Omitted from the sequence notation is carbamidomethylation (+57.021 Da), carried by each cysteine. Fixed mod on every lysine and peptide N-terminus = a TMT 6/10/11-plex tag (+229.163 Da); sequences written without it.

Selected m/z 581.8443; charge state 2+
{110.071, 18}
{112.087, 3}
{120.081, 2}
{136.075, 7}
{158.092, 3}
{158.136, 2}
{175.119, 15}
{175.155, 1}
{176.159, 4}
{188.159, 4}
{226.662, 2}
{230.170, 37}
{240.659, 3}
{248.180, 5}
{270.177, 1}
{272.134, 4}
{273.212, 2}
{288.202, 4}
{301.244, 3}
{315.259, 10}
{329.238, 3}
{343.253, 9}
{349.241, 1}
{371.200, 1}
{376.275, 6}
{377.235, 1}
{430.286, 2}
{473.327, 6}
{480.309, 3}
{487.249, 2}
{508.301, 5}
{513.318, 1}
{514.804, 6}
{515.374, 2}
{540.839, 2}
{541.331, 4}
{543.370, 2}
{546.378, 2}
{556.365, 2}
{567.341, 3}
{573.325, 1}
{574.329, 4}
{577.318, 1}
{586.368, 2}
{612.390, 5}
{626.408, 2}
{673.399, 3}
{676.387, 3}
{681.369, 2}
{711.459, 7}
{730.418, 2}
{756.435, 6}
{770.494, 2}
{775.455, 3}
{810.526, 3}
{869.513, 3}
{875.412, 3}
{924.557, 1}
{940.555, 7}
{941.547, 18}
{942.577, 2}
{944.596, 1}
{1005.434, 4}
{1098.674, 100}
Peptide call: LM[+15.9949]SVVVNR (0.90)
Mods: oxidation on M2 | Formula: C47[13C]4H92N13[15N]O14S | Calculated mass: 1161.6743 Da | Bonds covered: 6 of 7 | Measured neutral mass: 1161.674 Da | Residues the ladder does not order: V6-N7
Peak annotations:
- Imm-R-NH3, 112.087
- y1-NH3+, 158.092
- y1+, 175.119
- intact tag, 230.170
- y2-NH3+, 272.134
- a1+, 315.259
- b1+, 343.253
- y3-NH3+, 371.200
- b3-CH4SO+, 513.318
- precursor-NH3++, 573.325
- b3+, 577.318
- y5+, 586.368
- b4-CH4SO+, 612.390
- y6+, 673.399
- b4+, 676.387
- b5-CH4SO+, 711.459
- y7-CH4SO+, 756.435
- b5+, 775.455
- b6-CH4SO+, 810.526

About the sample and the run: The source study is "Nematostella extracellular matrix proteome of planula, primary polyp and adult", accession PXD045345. Source species: Nematostella vectensis. The sample: material: decellularized mesoglea (extracellular matrix). Enzyme: trypsin. Data acquired on Q Exactive.